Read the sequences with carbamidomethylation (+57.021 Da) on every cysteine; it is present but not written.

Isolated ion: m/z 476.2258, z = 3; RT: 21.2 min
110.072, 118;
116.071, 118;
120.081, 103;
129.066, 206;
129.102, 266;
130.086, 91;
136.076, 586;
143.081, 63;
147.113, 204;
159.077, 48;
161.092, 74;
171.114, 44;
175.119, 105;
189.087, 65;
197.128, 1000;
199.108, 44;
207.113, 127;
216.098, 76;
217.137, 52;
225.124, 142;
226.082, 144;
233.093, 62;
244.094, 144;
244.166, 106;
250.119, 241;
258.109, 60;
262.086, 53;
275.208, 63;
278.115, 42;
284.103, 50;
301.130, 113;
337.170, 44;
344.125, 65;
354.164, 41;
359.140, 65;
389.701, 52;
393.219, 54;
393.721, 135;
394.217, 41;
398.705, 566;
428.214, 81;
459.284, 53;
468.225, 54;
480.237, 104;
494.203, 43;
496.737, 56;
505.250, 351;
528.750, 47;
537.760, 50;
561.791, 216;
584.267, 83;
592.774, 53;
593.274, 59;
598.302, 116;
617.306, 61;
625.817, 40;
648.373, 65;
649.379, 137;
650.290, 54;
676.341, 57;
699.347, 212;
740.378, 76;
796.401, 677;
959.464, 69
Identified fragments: y1 147.113, y2 275.208, y4 598.302, y5 699.347, y6 796.401, y6^2+ 398.705, y7 959.464, y7^2+ 480.237, b2 225.124, b3 354.164, y1-H2O 129.102, y1-NH3 130.086, y6-H2O^2+ 389.701, y8-NH3^2+ 528.750, y9-H2O^2+ 592.774, b2-H2O 207.113, a2 197.128, internal-PT-CO 171.114, internal-PT 199.108, internal-EN-CO 216.098, internal-EN-H2O 226.082, internal-EN 244.094, internal-NY-CO 250.119, internal-TC 262.086, internal-NY 278.115, internal-PTC 359.140, imm Y 136.076, y9-H2O^2+ isotope 593.274
Ranked matches:
1. [Glu->pyro-Glu]-EIENYPTCYKK - low

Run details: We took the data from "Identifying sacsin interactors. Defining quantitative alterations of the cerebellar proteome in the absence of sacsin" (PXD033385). The study's record names Homo sapiens and Mus musculus. Conditions of this sample: strain: C57BL/6; material: cerebellum; genotype: Sacs knockout; extract: whole tissue lysate (8 M urea); method: Orbitrap Exploris 480. Proteolysis: trypsin. Fragmentation method: HCD.